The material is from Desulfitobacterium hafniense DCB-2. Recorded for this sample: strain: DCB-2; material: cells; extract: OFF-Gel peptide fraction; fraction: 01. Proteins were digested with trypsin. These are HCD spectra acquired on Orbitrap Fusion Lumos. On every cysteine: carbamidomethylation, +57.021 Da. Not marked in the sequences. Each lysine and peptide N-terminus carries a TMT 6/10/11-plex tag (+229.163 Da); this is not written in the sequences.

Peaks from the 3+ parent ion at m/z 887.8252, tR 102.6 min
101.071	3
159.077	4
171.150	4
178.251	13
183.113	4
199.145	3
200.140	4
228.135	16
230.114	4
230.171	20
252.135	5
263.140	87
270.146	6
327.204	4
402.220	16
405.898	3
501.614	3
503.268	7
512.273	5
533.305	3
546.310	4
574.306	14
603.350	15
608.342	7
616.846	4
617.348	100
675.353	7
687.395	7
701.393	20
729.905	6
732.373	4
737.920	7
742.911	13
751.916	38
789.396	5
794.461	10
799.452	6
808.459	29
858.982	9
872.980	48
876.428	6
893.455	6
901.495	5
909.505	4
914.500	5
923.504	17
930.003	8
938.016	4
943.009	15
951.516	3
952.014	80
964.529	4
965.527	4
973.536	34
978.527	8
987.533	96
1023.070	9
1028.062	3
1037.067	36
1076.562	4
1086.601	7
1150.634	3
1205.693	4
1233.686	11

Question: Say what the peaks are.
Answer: y(2) 263.140, b(2) 402.220, b(3) 503.268, b(4) 574.306, b(5) 675.353, b(6) 732.373, b(7) 789.396, b(8) 876.428, b(9) 1233.686, b(9) 2+ 617.348, b(11) 2+ 701.393, b(12) 2+ 751.916, b(13) 2+ 808.459, b(14) 2+ 872.980, b(15) 2+ 923.504, b(16) 2+ 952.014, b(17) 2+ 987.533, b(18) 2+ 1037.067, b(19) 2+ 1086.601, b(20) 2+ 1150.634, b(9)-H2O 2+ 608.342, b(12)-H2O 2+ 742.911, b(13)-H2O 2+ 799.452, b(15)-H2O 2+ 914.500, b(16)-H2O 2+ 943.009, b(17)-H2O 2+ 978.527, b(18)-H2O 2+ 1028.062, a(4) 546.310, a(9) 1205.693, TG internal 159.077, VV-CO internal 171.150, VV internal 199.145, VQ-CO internal 200.140, VQ internal 228.135, ATG internal 230.114, PAT-H2O internal 252.135, PAT internal 270.146, VVQ internal 327.204, PATLE internal 512.273, Q immonium 101.071, cleaved tag 230.171

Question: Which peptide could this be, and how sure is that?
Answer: {"GDTATGGSKPATLETGAVVQVPF": "99%"}